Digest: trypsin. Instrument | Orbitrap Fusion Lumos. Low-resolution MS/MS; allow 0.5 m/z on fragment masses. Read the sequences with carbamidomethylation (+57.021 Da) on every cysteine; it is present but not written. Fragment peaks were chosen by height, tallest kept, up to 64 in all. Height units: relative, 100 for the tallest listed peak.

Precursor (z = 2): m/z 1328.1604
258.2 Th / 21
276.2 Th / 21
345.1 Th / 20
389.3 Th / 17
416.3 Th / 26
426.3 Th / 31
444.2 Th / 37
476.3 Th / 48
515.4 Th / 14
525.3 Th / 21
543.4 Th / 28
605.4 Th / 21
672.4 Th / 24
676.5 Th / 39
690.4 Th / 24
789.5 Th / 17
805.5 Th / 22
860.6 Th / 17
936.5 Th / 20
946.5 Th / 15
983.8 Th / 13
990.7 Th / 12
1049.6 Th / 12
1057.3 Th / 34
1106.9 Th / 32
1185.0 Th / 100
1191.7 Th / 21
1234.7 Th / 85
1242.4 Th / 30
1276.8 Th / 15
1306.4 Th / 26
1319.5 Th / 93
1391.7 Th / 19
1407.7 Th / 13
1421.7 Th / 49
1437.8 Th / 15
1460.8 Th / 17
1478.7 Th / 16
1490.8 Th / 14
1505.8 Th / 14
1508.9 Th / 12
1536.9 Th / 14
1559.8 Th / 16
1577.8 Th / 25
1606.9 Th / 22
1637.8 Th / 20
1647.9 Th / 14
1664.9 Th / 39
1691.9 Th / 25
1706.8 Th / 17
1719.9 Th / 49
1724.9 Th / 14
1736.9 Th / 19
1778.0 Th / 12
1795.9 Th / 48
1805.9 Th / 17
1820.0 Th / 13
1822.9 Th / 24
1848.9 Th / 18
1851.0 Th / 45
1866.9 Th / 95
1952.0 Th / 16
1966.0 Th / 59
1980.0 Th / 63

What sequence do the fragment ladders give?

The 2+ precursor ion, m/z 1328.1604, has neutral mass 2654.306 Da.

Reading the y ions from the C-terminus, with water plus a proton (19.018) as the start:
y2 276.2: +257.2 = a gap, perhaps A + W, or C(+57.02) + P, or E + K/Q, or R + T
y3 389.3: +113.1 = L/I
y4 476.3: +87.0 = S
y5 605.4: +129.1 = E
y6 676.5: +71.1 = A
y7 805.5: +129.0 = E
y8 936.5: +131.0 = M
y9 1049.6: +113.1 = L/I
y(n) 1421.7: +372.1 = possibly W + W
y(n) 1577.8: +156.1 = R
y(n) 1664.9: +87.1 = S
y(n) 1795.9: +131.0 = M
y(n) 1866.9: +71.0 = A
y(n) 1966.0: +99.1 = V
Intact peptide (MH+) less the final y ion: 689.3 = an unresolved gap

The b series is read from the N-terminus and starts from a proton (1.007):
b(n) 345.1: +344.1 = an unresolved gap
b(n) 444.2: +99.1 = V
b(n) 543.4: +99.2 = V
b(n) 690.4: +147.0 = F
b(n) 789.5: +99.1 = V
b(n) 1234.7: +445.2 = an unresolved gap
b(n) 1505.8: +271.1 = a gap, perhaps D + R
b(n) 1606.9: +101.1 = T
b(n) 1719.9: +113.0 = L/I
b(n) 1851.0: +131.1 = M
b(n) 1980.0: +129.0 = E

Result: <gap 344.1>VVFVAMSR<gap 271.1>TLMEAESL<gap 257.2>, incomplete where a mass is shown. Leu and Ile weigh the same, so both are written L.

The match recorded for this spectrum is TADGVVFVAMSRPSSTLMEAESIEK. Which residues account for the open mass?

344.1 = TADG (calculated 344.133)
271.1 = PSS (calculated 271.117)
257.2 = EK (calculated 257.138)
Calculated mass 2654.293 Da; observed 2654.306 Da.

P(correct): 0.99
Labelled peaks: 1185.0: y22++ | 1866.9: y17+ | 1319.5: precursor-H2O++ | 1234.7: b12+ | 1980.0: b19+ | 1966.0: y18+ | 1421.7: y13+ | 1719.9: b17+ | 476.3: y4+ | 1795.9: y16+ | 1851.0: b18+ | 676.5: y6+ | 1664.9: y15+ | 444.2: b5+ | 1057.3: y19++ | 1106.9: y20++ | 426.3: b5-H2O+ | 1242.4: y23++ | 543.4: b6+ | 416.3: a5+ | 1691.9: a17+ | 1577.8: y14+ | 1822.9: a18+ | 690.4: b7+ | 672.4: b7-H2O+ | 1606.9: b16+ | 805.5: y7+ | 605.4: y5+ | 258.2: y2-H2O+ | 276.2: y2+ | 525.3: b6-H2O+ | 345.1: b4+ | 936.5: y8+ | 1848.9: y17-H2O+ | 389.3: y3+ | 860.6: b9+ or b17++ | 789.5: b8+ | 1952.0: a19+ | 1559.8: y14-H2O+ | 515.4: a6+ | 1647.9: y15-NH3+ | 1505.8: b15+ | 983.8: y18++ | 990.7: b19++ | 1049.6: y9+ | 1778.0: y16-H2O+